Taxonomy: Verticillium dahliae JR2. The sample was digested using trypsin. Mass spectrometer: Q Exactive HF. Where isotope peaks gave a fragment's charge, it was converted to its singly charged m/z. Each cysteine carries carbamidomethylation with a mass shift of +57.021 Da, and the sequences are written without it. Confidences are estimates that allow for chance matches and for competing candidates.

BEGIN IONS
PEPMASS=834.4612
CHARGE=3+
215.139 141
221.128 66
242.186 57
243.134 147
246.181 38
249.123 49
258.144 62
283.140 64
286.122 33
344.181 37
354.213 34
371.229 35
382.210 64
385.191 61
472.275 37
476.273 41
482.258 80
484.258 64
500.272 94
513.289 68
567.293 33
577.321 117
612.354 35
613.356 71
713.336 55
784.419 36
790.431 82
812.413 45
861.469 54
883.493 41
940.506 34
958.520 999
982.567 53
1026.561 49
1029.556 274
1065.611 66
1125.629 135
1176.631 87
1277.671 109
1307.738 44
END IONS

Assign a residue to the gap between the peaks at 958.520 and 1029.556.
Spacing 71.036 -> alanine (A), residue mass 71.037.

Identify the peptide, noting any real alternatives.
{"IETGVLKPGMVVTFAPANVTTEVK": "almost certain"}

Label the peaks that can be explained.
246.181 y2 +VK; 476.273 y4 +TE; 577.321 y5 +T; 790.431 y7 +NV; 861.469 y8 +A; 958.520 y9 +P; 1029.556 y10 +A; 1176.631 y11 +F; 1277.671 y12 +T; 243.134 b2 +IE; 344.181 b3 +T; 500.272 b5 +GV; 613.356 b6 +L; 371.229 b7^2+ +K; 1026.561 b10 +PGM; 1125.629 b11 +V; 940.506 y9-18; 482.258 b5-18; 1307.738 b13-18; 215.139 a2; 472.275 a5; 221.128 int(TF-28); 242.186 int(LK); 249.123 int(TF); 258.144 int(TGV); 283.140 int(PAN); 286.122 int(PGM); 382.210 int(PANV); 385.191 int(PGMV); 484.258 int(PGMVV)

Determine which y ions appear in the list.
y2, y4, y5, y7, y8, y9, y10, y11 and y12.